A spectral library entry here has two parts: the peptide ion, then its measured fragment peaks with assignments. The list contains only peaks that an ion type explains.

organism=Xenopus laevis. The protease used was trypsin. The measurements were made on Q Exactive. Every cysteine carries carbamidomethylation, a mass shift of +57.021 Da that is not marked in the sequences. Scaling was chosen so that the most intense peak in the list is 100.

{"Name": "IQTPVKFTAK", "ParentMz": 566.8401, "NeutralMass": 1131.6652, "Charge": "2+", "mass_to_charge": [86.10, 101.07, 129.10, 130.09, 147.11, 212.10, 214.15, 218.15, 225.12, 230.11, 242.15, 325.22, 343.20, 395.75, 426.27, 437.26, 446.27, 448.26, 466.27, 472.29, 501.29, 510.30, 557.84, 573.34, 594.35, 644.38, 693.43, 790.48, 873.51, 891.53, 1002.56], "height": [100, 2, 11, 6, 16, 2, 6, 8, 22, 9, 84, 3, 23, 16, 3, 14, 17, 2, 8, 4, 18, 9, 19, 7, 7, 7, 7, 73, 6, 63, 4], "assignment": ["immonium L/I", "immonium Q", "y(1)-H2O+", "y(1)-NH3+", "y(1)+", "int(QT-H2O)", "a(2)+", "y(2)+", "b(2)-NH3+", "int(QT)", "b(2)+", "int(PVK)", "b(3)+", "y(7)++", "int(TPVK)", "y(8)-H2O++", "y(8)++", "y(4)-H2O+", "y(4)+", "int(PVKF)", "y(9)-H2O++", "y(9)++", "prec-H2O++", "int(PVKFT)", "y(5)+", "int(PVKFTA)", "y(6)+", "y(7)+", "y(8)-H2O+", "y(8)+", "y(9)-NH3+"]}
Posterior probability: 99%

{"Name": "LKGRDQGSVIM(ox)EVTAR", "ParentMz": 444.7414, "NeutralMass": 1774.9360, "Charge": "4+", "mass_to_charge": [175.12, 246.16, 277.08, 330.18, 347.20, 412.72, 421.73, 428.74, 462.26, 471.26, 527.80, 557.30, 575.32, 601.32, 658.35, 665.84, 722.35, 842.45, 941.52], "height": [27, 11, 10, 9, 100, 7, 16, 9, 20, 76, 57, 11, 54, 14, 12, 8, 12, 7, 22], "assignment": ["y(1)+", "y(2)+", "int(M(ox)E)", "y(3)-NH3+", "y(3)+", "b(8)-H2O++", "b(8)++", "prec-CH4SO++++", "b(9)-H2O++", "b(9)++", "b(10)++", "y(5)-H2O+", "y(5)+", "b(11)++", "y(6)-CH4SO+", "b(12)++", "y(6)+", "b(8)+", "b(9)+"]}
Posterior probability: 99%

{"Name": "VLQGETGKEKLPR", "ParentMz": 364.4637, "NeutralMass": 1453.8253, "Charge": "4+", "mass_to_charge": [101.07, 102.06, 175.12, 185.16, 213.16, 242.15, 255.15, 272.17, 385.26, 414.26, 464.78, 513.35, 548.81, 557.82, 613.33, 621.84, 642.39], "height": [12, 15, 41, 68, 17, 14, 11, 100, 22, 29, 65, 21, 13, 80, 47, 15, 26], "assignment": ["immonium Q", "immonium E", "y(1)+", "a(2)+", "b(2)+", "int(LQ)", "y(2)-NH3+", "y(2)+", "y(3)+", "y(7)++", "y(8)++", "y(4)+", "y(10)-H2O++", "y(10)++", "y(11)-NH3++", "y(11)++", "y(5)+"]}
Posterior probability: 99%

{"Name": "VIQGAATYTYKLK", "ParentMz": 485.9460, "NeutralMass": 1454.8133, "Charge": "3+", "mass_to_charge": [130.09, 136.08, 147.11, 185.16, 257.12, 260.20, 494.28, 551.36, 613.83, 652.40, 815.47, 916.51, 1115.62], "height": [11, 36, 16, 100, 9, 12, 7, 11, 34, 22, 20, 16, 9], "assignment": ["y(1)-NH3+", "immonium Y", "y(1)+", "a(2)+", "int(QGA)", "y(2)+", "y(8)++", "y(4)+", "y(11)-NH3++", "y(5)+", "y(6)+", "y(7)+", "y(10)+"]}
Posterior probability: 99%

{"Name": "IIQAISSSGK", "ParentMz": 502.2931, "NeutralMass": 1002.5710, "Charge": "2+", "mass_to_charge": [86.10, 101.07, 129.10, 130.09, 147.11, 199.18, 204.13, 227.18, 242.15, 291.17, 313.19, 355.23, 378.20, 380.20, 389.21, 426.27, 437.24, 445.75, 465.23, 578.31, 649.35, 760.39, 777.41, 890.49], "height": [100, 18, 6, 1, 1, 81, 4, 18, 7, 6, 4, 7, 8, 29, 3, 3, 1, 1, 23, 13, 31, 24, 41, 5], "assignment": ["immonium L/I", "immonium Q", "y(1)-H2O+", "y(1)-NH3+", "y(1)+", "a(2)+", "y(2)+", "b(2)+", "int(IQ)", "y(3)+", "int(IQA)", "b(3)+", "y(4)+", "y(8)-H2O++", "y(8)++", "b(4)+", "y(9)-NH3++", "y(9)++", "y(5)+", "y(6)+", "y(7)+", "y(8)-NH3+", "y(8)+", "y(9)+"]}
Posterior probability: 99%